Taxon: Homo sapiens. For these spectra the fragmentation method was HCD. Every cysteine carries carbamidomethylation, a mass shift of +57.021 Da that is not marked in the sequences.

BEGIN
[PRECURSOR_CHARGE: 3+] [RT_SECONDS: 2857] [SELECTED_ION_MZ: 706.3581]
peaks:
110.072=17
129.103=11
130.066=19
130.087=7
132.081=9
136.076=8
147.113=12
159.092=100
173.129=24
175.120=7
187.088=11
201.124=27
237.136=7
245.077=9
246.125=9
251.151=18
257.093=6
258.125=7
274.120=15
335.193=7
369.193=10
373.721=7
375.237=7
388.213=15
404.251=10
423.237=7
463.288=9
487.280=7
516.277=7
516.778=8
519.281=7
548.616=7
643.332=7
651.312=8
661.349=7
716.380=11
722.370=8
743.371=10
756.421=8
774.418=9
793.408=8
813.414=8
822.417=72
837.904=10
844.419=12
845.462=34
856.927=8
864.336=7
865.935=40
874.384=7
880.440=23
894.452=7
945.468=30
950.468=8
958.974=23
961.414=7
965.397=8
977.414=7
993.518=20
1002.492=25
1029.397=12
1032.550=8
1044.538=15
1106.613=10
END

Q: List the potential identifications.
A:
1) ISWSPDSTHLLSASGDKTSK, 99%

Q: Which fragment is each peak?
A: 147.113: y1, 335.193: y3, 463.288: y4, 722.370: y7, 793.408: y8, 880.440: y9, 993.518: y10, 1106.613: y11, 716.380: y14++, 822.417: y16++, 865.935: y17++, 958.974: y18++, 1002.492: y19++, 201.124: b2, 129.103: y1-H2O, 130.087: y1-NH3, 813.414: y16-H2O++, 856.927: y17-H2O++, 950.468: y18-NH3++, 369.193: b3-H2O, 173.129: a2, 246.125: SW-CO internal, 251.151: HL internal, 274.120: SW internal, 651.312: PDSTHL internal, 110.072: H immonium

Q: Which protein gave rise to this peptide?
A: WD repeat-containing protein 1 (WDR1, O75083), residues 240 to 259.

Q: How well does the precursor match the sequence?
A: The calculated m/z equals 706.3552; accordingly, the error equals +4.2 ppm.

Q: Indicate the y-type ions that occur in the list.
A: y1, y3, y4, y7, y8, y9, y10, y11, y14, y16, y17, y18 and y19.